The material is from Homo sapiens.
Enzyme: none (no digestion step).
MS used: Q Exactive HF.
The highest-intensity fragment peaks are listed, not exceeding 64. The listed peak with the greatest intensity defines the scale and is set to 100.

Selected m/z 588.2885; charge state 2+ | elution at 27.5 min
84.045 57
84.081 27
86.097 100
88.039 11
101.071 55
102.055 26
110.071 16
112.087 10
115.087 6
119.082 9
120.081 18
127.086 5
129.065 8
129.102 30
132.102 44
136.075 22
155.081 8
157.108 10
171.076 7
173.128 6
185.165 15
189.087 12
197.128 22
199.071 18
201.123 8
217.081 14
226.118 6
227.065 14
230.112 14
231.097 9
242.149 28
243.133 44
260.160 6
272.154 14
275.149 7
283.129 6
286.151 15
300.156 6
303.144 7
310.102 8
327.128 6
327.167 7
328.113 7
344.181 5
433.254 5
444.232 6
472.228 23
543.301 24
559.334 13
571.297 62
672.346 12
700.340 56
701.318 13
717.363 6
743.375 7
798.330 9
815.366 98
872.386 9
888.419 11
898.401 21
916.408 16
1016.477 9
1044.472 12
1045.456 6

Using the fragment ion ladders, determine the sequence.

Charge 2+ and m/z 588.2885 put the neutral mass of the precursor at 1174.562 Da.

b fragments, read from the N-terminus, starting with one proton (1.007):
b2 286.151: +285.144 = maybe E + R, or V + W; order not shown
b3 472.228: +186.077 = W
b4 571.297: +99.069 = V
b5 700.340: +129.043 = E
b6 815.366: +115.026 = D
b7 916.408: +101.042 = T
b8 1044.472: +128.064 = Q
What is left from the last b ion to MH+ less water: 113.09 = L/I

Combined: [285.144]WVEDTQL. These steps give only the mass of each gap. I and L are not distinguished.

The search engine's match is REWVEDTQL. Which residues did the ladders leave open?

The gap of 285.144 is RE, calculated 285.144.
Peptide mass: 1174.562 Da (calculated).

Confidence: 0.99
Ion assignments:
84.05: E-H2O immonium
86.10: L/I immonium
88.04: D immonium
101.07: Q immonium
102.06: E immonium
112.09: R-NH3 immonium
132.10: y1
189.09: internal DT-CO
199.07: internal DT-H2O
217.08: internal DT
230.11: internal TQ
242.15: y2-H2O
243.13: y2-NH3
260.16: y2
286.15: b2
344.18: y3-NH3
444.23: a3
472.23: b3
543.30: a4
571.30: b4
672.35: a5
700.34: b5
815.37: b6
888.42: a7
898.40: b7-H2O
916.41: b7
1016.48: a8
1044.47: b8